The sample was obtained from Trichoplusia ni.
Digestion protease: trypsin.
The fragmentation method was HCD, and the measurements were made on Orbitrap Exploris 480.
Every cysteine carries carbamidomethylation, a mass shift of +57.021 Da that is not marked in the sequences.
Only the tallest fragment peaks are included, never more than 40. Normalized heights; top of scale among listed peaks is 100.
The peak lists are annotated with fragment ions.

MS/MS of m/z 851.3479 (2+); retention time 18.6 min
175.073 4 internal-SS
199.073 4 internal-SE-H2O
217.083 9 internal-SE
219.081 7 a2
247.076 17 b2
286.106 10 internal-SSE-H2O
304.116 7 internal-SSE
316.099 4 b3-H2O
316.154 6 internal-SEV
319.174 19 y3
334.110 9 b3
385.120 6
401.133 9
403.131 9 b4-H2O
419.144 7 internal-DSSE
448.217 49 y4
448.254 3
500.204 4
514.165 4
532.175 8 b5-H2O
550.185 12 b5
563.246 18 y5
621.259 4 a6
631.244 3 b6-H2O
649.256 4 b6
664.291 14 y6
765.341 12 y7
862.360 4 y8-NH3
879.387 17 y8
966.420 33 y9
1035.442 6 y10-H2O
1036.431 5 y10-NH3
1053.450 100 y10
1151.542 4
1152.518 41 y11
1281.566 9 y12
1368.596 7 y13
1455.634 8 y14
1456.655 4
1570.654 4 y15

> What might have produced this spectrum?
MDSSEVSSNTTN[+0.9840]EGSR
Confidence: almost certain, 99%

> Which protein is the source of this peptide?
Proteasome activator complex subunit 3 isoform X1 (LOC113498463, A0A7E5W0X8), residues 82 to 97.